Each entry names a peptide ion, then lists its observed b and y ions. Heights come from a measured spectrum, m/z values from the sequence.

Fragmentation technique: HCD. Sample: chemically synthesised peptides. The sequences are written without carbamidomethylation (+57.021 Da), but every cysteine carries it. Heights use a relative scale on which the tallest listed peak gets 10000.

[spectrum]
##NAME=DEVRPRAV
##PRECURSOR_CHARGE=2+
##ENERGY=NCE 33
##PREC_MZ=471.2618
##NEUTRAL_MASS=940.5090
118.086 / 700 [y1]
189.123 / 500 [y2]
245.077 / 3899 [b2]
299.693 / 2500 [y5²⁺]
344.145 / 300 [b3]
345.224 / 200 [y3]
349.227 / 10000 [y6²⁺]
377.204 / 1600 [b6²⁺]
412.722 / 300 [b7²⁺]
413.748 / 6099 [y7²⁺]
442.277 / 5000 [y4]
500.246 / 1200 [b4]

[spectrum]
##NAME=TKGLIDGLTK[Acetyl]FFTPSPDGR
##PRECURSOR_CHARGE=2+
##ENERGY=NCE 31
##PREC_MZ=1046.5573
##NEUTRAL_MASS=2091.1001
175.119 / 300 [y1]
230.150 / 3501 [b2]
232.140 / 8799 [y2]
287.171 / 1801 [b3]
400.255 / 2500 [b4]
444.220 / 2400 [y4]
513.340 / 2100 [b5]
531.252 / 500 [y5]
628.305 / 10000 [y6]
729.353 / 5801 [y7]
798.472 / 1700 [b8]
876.421 / 4099 [y8]
899.520 / 600 [b9]
1023.489 / 6099 [y9]
1069.625 / 1100 [b10]
1193.595 / 3401 [y10]
1216.694 / 500 [b11]
1294.643 / 7002 [y11]
1363.762 / 600 [b12]
1407.727 / 1700 [y12]
1464.748 / 7500 [y13]
1579.775 / 6001 [y14]
1692.859 / 2700 [y15]

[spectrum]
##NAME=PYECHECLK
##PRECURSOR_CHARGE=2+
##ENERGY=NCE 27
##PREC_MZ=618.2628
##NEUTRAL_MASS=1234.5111
147.113 / 5400 [y1]
260.197 / 900 [y2]
261.123 / 4600 [b2]
420.228 / 2300 [y3]
423.683 / 400 [y6²⁺]
488.205 / 1500 [y7²⁺]
488.668 / 2400 [b7²⁺]
545.210 / 1400 [b8²⁺]
549.270 / 2200 [y4]
550.197 / 1100 [b4]
569.736 / 9800 [y8²⁺]
686.329 / 2200 [y5]
687.255 / 1100 [b5]
816.298 / 1300 [b6]
846.360 / 4900 [y6]
975.402 / 10000 [y7]
1089.413 / 2300 [b8]
1138.466 / 5098 [y8]

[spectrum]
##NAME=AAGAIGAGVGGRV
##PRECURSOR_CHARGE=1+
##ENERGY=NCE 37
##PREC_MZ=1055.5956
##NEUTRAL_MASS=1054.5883
143.081 / 883 [b2]
200.103 / 6177 [b3]
271.140 / 10000 [b4]
274.187 / 588 [y2]
331.209 / 294 [y3]
384.224 / 1471 [b5]
388.230 / 1471 [y4]
441.246 / 1765 [b6]
487.299 / 588 [y5]
512.283 / 1177 [b7]
544.320 / 883 [y6]
569.304 / 1765 [b8]
615.357 / 588 [y7]
668.373 / 588 [b9]
672.379 / 1177 [y8]
785.463 / 588 [y9]
856.500 / 588 [y10]
913.521 / 294 [y11]
938.517 / 2059 [b12]

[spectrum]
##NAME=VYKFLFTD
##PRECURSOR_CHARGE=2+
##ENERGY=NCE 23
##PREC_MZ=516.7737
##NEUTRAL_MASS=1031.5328
134.045 / 1700 [y1]
235.092 / 5498 [y2]
263.139 / 2500 [b2]
382.161 / 1899 [y3]
391.234 / 300 [b3]
399.731 / 300 [b6²⁺]
450.255 / 1600 [b7²⁺]
495.245 / 200 [y4]
538.302 / 600 [b4]
642.313 / 900 [y5]
651.386 / 2300 [b5]
770.408 / 10000 [y6]
798.455 / 4600 [b6]
899.503 / 1300 [b7]
933.472 / 6099 [y7]

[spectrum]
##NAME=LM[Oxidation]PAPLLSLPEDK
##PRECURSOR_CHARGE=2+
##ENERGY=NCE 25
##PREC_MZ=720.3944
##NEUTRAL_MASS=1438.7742
261.127 / 6299 [b2]
401.221 / 300 [y7²⁺]
429.217 / 1600 [b4]
488.235 / 1300 [y4]
506.290 / 1801 [y9²⁺]
541.808 / 200 [y10²⁺]
590.335 / 4099 [y11²⁺]
601.319 / 300 [y5]
663.852 / 600 [y12²⁺]
688.351 / 400 [y6]
752.438 / 100 [b7]
801.435 / 300 [y7]
952.554 / 200 [b9]
1011.572 / 3401 [y9]
1082.609 / 200 [y10]
1179.662 / 10000 [y11]

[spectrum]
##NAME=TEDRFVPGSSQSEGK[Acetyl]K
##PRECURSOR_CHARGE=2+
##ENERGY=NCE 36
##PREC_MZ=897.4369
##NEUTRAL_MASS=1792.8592
147.113 / 3301 [y1]
231.098 / 600 [b2]
317.218 / 5400 [y2]
374.240 / 6401 [y3]
502.226 / 3000 [b4]
503.282 / 900 [y4]
590.314 / 3101 [y5]
649.294 / 3799 [b5]
724.878 / 1500 [y13²⁺]
748.362 / 10000 [b6]
782.392 / 600 [y14²⁺]
805.405 / 600 [y7]
902.437 / 1400 [b8]
1046.511 / 8701 [y10]
1076.501 / 800 [b10]
1204.559 / 600 [b11]
1420.634 / 2500 [b13]
1477.655 / 2100 [b14]

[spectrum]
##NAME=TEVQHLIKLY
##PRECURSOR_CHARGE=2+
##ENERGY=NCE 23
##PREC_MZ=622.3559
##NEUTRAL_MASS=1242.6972
182.081 / 1899 [y1]
231.098 / 1700 [b2]
295.165 / 3601 [y2]
330.166 / 400 [b3]
423.260 / 2500 [y3]
458.225 / 500 [b4]
475.277 / 2100 [b8²⁺]
507.311 / 2000 [y8²⁺]
531.819 / 10000 [b9²⁺]
536.344 / 800 [y4]
595.283 / 800 [b5]
649.428 / 700 [y5]
708.367 / 2100 [b6]
786.487 / 1400 [y6]
821.452 / 5000 [b7]
914.546 / 700 [y7]
949.547 / 2700 [b8]
1013.614 / 800 [y8]

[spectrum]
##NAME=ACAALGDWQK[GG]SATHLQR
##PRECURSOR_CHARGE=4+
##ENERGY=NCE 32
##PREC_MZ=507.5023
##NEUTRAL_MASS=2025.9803
175.119 / 1899 [y1]
232.075 / 6201 [b2]
277.164 / 900 [y4²⁺]
303.112 / 4600 [b3]
303.178 / 2100 [y2]
327.688 / 600 [y5²⁺]
363.206 / 400 [y6²⁺]
374.149 / 900 [b4]
406.722 / 1801 [y7²⁺]
416.262 / 3301 [y3]
456.909 / 1100 [y10³⁺]
495.252 / 400 [y11³⁺]
514.259 / 1400 [y12³⁺]
527.791 / 4700 [y8²⁺]
551.953 / 1899 [y13³⁺]
553.320 / 3201 [y4]
575.632 / 400 [y14³⁺]
591.821 / 1899 [y9²⁺]
654.368 / 3000 [y5]
684.860 / 3701 [y10²⁺]
725.405 / 2300 [y6]
742.374 / 3101 [y11²⁺]
770.884 / 10000 [y12²⁺]
812.437 / 6201 [y7]
827.426 / 3799 [y13²⁺]
862.945 / 1200 [y14²⁺]
1054.575 / 2900 [y8]
1182.634 / 500 [y9]

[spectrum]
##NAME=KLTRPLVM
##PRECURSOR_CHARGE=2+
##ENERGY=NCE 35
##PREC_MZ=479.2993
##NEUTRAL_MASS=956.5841
150.058 / 6549 [y1]
242.186 / 1034 [b2]
249.127 / 1723 [y2]
355.240 / 2759 [b6²⁺]
404.774 / 3274 [b7²⁺]
459.264 / 862 [y4]
499.335 / 1034 [b4]
615.365 / 690 [y5]
709.472 / 2069 [b6]
716.412 / 10000 [y6]
808.540 / 1552 [b7]
829.496 / 8965 [y7]

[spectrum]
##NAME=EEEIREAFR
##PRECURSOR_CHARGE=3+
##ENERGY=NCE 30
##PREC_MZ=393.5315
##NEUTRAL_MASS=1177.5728
175.119 / 5200 [y1]
259.092 / 300 [b2]
322.187 / 1899 [y2]
339.688 / 10000 [y5²⁺]
393.224 / 5098 [y3]
396.230 / 9102 [y6²⁺]
460.751 / 9902 [y7²⁺]
522.267 / 1899 [y4]
525.272 / 2900 [y8²⁺]